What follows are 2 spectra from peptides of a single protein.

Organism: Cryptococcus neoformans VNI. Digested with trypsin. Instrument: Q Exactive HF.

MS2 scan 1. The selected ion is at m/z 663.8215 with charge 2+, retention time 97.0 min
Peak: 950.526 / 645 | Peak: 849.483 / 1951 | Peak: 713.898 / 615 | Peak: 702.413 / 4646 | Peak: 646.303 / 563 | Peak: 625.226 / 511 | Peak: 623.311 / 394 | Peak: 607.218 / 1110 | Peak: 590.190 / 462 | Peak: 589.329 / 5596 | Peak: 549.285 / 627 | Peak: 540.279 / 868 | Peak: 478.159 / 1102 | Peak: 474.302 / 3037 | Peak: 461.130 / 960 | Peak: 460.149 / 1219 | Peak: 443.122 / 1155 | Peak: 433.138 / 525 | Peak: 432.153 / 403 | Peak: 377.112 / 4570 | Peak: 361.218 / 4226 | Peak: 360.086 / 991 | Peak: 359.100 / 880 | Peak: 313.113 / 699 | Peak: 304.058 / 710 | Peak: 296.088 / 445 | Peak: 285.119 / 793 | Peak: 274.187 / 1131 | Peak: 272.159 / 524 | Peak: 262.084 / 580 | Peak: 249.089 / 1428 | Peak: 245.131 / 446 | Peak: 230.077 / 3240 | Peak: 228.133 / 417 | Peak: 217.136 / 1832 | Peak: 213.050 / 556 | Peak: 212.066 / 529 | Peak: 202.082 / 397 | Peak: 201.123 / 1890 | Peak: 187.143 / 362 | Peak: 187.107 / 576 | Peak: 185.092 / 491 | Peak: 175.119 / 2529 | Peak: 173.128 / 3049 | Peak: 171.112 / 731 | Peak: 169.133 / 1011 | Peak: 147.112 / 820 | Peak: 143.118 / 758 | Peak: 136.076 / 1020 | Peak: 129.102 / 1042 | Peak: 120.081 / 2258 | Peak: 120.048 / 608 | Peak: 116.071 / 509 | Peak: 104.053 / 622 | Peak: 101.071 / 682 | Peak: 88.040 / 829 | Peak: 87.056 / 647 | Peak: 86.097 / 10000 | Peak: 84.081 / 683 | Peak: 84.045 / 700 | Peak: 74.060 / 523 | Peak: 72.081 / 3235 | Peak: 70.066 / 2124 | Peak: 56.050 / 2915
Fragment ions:
175.119 y1 +R
274.187 y2 +V
361.218 y3 +S
474.302 y4 +L
589.329 y5 +D
702.413 y6 +L
849.483 y7 +F
950.526 y8 +T
549.285 y9 2+ +M[+15.9949]
230.077 b2 +DN
377.112 b3 +M[+15.9949]
478.159 b4 +T
625.226 b5 +F
540.279 y9-H2O 2+
212.066 b2-H2O
213.050 b2-NH3
313.113 b3-CH4SO
359.100 b3-H2O
360.086 b3-NH3
460.149 b4-H2O
461.130 b4-NH3
607.218 b5-H2O
88.040 a1
202.082 a2
173.128 LS-CO internal
187.107 SV internal
201.123 LS internal
249.089 M[+15.9949]T internal
262.084 NM[+15.9949] internal
72.081 imm(V)
74.060 imm(T)
86.097 imm(L/I)
87.056 imm(N)
104.053 imm(M)
120.081 imm(F)
Assignment: DNM[+15.9949]TFLDLSVR, probability 99%

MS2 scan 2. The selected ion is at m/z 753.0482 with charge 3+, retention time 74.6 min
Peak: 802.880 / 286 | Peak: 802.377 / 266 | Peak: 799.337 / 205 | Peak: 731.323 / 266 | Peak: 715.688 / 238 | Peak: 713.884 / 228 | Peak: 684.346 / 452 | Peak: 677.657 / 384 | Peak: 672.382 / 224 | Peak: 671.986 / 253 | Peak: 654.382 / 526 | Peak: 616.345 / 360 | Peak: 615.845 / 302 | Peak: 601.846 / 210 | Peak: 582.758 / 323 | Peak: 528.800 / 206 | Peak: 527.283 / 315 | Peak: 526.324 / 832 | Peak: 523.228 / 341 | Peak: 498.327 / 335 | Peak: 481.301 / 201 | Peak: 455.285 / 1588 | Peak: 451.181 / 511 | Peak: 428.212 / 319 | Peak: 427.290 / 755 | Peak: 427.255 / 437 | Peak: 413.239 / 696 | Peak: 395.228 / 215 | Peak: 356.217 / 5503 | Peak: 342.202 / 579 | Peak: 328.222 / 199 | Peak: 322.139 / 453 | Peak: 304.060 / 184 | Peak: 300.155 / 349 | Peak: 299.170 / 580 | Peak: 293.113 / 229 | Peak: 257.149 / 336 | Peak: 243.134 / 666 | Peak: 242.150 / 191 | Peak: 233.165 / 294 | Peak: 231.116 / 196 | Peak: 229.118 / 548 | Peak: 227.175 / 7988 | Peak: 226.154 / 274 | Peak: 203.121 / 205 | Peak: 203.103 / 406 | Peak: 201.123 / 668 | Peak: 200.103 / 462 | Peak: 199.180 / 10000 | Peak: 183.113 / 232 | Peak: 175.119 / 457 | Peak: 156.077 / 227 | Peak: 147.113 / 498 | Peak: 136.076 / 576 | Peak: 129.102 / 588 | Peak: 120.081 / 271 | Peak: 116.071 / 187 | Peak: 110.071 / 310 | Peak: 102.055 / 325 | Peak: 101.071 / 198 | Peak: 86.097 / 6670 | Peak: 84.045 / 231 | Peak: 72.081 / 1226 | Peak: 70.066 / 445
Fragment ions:
175.119 y1 +R
523.228 y4 +C[+57.0215]ST
799.337 y6 +EF
582.758 y9 2+ +HLD
802.377 y13 2+
677.657 y17 3+
227.175 b2 +LL
356.217 b3 +E
455.285 b4 +V
526.324 b5 +A
654.382 b6 +Q
615.845 b11 2+
672.382 b12 2+ +L
199.180 a2
328.222 a3
427.290 a4
498.327 a5
200.103 AQ internal
201.123 EV-CO internal
226.154 PK internal
229.118 EV internal
243.134 LE internal
299.170 VAQ internal
300.155 EVA internal
342.202 LEV internal
413.239 LEVA internal
428.212 EVAQ internal
70.066 imm(P)
72.081 imm(V)
84.045 imm(E-H2O)
86.097 imm(L/I)
101.071 imm(Q)
102.055 imm(E)
110.071 imm(H)
120.081 imm(F)
616.345 b11 2+ isotope
802.880 y13 2+ isotope
Assignment: LLEVAQVPKDHLDEFC[+57.0215]STR, probability 99%

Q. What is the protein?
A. UTP--glucose-1-phosphate uridylyltransferase (CNAG_02748, J9VMZ2).

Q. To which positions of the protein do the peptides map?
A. DNMTFLDLSVR (136-146), LLEVAQVPKDHLDEFCSTR (299-317).

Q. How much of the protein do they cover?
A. Sequence coverage is 6% (30 of 503 residues).